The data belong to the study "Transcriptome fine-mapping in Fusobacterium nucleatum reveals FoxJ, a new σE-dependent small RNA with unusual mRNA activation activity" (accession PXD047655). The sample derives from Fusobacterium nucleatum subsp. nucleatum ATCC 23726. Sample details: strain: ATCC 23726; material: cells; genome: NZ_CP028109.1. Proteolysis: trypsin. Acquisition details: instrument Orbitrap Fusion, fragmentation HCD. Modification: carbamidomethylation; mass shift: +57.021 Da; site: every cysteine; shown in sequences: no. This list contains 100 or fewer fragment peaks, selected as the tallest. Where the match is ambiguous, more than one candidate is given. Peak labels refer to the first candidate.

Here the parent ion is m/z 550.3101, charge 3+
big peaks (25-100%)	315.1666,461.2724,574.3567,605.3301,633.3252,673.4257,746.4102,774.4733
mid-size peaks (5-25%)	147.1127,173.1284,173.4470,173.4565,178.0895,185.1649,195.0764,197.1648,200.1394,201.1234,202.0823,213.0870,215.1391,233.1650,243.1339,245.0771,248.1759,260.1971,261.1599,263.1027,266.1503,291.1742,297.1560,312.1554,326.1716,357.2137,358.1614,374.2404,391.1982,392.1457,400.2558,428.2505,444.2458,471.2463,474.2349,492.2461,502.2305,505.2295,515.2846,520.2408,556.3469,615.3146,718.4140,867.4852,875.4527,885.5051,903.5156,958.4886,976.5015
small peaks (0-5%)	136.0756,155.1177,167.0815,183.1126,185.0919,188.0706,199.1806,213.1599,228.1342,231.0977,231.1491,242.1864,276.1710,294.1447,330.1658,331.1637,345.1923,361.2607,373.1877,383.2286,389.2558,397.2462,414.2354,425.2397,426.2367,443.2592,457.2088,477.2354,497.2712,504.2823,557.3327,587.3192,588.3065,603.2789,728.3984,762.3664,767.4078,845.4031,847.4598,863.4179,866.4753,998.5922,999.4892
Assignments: 574.3567 y5; 461.2724 y4; 633.3252 b5; 605.3301 a5; 774.4733 y7; 746.4102 b6; 315.1666 int. ISN; 673.4257 y6; 173.1284 int. TV-CO; 520.2408 b4; 202.0823 int. SN; 260.1971 y2; 374.2404 y3; 875.4527 b7; 615.3146 b5-H2O; 392.1457 int. FDE; 903.5156 y8; 391.1982 b3; 958.4886 b8-H2O; 358.1614 int. DEI; 201.1234 int. TV; 147.1127 y1; 885.5051 y8-H2O; 213.0870 int. ET-H2O; 718.4140 a6; 297.1560 int. ISN-H2O; 505.2295 int. FDEI; 245.0771 int. DE; 185.1649 int. VI-CO; 502.2305 b4-H2O; 357.2137 y3-NH3; 444.2458 y4-NH3; 243.1339 int. EI; 312.1554 int. ETV-H2O; 263.1027 int. FD; 200.1394 int. NL-CO; 248.1759 a2; 976.5015 b8; 428.2505 int. ISNL; 556.3469 y5-H2O; 215.1391 int. EI-CO; 492.2461 a4; 471.2463 int. DEII; 213.1599 int. VI; 276.1710 b2; 373.1877 b3-H2O; 728.3984 b6-H2O; 443.2592 y4-H2O; 330.1658 int. ETV; 231.0977 int. ET; 242.1864 y2-H2O; 557.3327 y5-NH3; 998.5922 y9-H2O; 228.1342 int. NL; 183.1126 int. TV-H2O; 847.4598 a7; 414.2354 int. VISN
First choice: KFDEIIETVISNLK
Estimated probability: 99%
PTMs: none | Molecular formula: C75H125N17O24 | Calculated mass: 1647.9083 Da | Matched intensity: 80% | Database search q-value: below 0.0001 | From protein: Uncharacterized protein (HMPREF0397_0383, D5RAZ8)